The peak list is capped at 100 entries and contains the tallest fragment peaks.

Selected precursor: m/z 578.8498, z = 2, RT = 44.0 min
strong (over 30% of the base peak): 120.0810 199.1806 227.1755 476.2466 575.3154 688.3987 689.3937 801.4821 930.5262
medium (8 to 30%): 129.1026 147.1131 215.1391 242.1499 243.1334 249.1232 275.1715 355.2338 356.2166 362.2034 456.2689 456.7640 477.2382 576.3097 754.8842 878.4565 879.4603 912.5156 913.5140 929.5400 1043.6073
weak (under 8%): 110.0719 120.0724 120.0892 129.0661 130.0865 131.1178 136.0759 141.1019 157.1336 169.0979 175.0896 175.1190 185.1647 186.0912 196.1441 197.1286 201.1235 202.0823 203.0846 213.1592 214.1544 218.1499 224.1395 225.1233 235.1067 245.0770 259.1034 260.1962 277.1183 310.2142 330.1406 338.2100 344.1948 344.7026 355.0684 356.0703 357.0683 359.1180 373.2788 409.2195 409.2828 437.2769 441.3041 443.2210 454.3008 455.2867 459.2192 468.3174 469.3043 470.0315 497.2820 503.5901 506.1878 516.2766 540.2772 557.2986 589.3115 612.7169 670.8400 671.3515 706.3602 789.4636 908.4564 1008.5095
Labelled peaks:
y1+ +K: 147.1131
y2+ +A: 218.1499
y3+ +G: 275.1715
y4+ +S: 362.2034
y5+ +N: 476.2466
y6+ +V: 575.3154
y7+ +L: 688.3987
y7++: 344.7026
y8+ +I: 801.4821
y9+ +Q[+0.9840]: 930.5262
y10+ +L: 1043.6073
b2+ +IL: 227.1755
b3+ +Q[+0.9840]: 356.2166
b4+ +I: 469.3043
y1-H2O+: 129.1026
y1-NH3+: 130.0865
y2-NH3+: 201.1235
y4-H2O+: 344.1948
y5-NH3+: 459.2192
y6-H2O+: 557.2986
y9-H2O+: 912.5156
y9-H2O++: 456.7640
b3-H2O+: 338.2100
a2+: 199.1806
a4+: 441.3041
internal GA: 129.0661
internal LV-CO: 185.1647
internal NS: 202.0823
internal LV: 213.1592
internal LQ[+0.9840]-CO: 215.1391
internal LQ[+0.9840]: 243.1334
internal NSG: 259.1034
internal NSGA: 330.1406
internal Q[+0.9840]ILV: 455.2867
y9-H2O+ iso1: 913.5140
Putative peptide: ILQ[+0.9840]ILVNSGAK - 99%
Mods: deamidation on Q3; Molecular formula: C52H93N13O16; Mass error: -1.1 ppm; Share of listed intensity explained: 68%; From protein: Ankyrin repeat and death domain-containing protein 1A (ANKDD1A, Q495B1); Location: 106-116; Organism: Homo sapiens; Precursor neutral mass: 1155.685 Da

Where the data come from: Sample: Homo sapiens. Proteolysis was carried out with trypsin. Fragmentation = HCD.